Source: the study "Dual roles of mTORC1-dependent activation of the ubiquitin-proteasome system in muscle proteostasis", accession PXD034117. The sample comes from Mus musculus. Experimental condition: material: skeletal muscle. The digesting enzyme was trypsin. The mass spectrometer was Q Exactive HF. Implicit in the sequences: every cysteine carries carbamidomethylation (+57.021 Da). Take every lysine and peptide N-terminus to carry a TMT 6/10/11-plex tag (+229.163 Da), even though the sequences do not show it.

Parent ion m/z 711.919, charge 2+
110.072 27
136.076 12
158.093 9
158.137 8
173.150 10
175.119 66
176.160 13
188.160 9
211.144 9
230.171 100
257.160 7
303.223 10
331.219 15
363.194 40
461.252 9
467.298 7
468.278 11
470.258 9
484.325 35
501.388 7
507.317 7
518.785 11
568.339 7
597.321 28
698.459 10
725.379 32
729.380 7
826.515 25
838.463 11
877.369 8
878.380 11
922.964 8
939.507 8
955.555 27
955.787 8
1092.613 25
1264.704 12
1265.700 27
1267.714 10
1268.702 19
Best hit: THEQLTPLVR (0.99)
Modifications: only the fixed ones; Elemental formula: C60[13C]4H108N17[15N]O18; Monoisotopic mass: 1421.8194 Da; Explained intensity: 69%; Source protein: Apolipoprotein A-II (Apoa2, P09813); Protein positions: 68-77; Species: Mus musculus; Precursor neutral mass: 1421.823 Da
Peak labels: 175.119 y1+; 484.325 y4+; 698.459 y6+; 826.515 y7+; 955.555 y8+; 1092.613 y9+; 331.219 b1+; 468.278 b2+; 597.321 b3+; 725.379 b4+; 838.463 b5+; 939.507 b6+; 470.258 b6++; 518.785 b7++; 158.093 y1-NH3+; 257.160 y2-NH3+; 467.298 y4-NH3+; 461.252 b6-H2O++; 303.223 a1+; 211.144 PL internal; 110.072 immonium H; 230.171 whole tag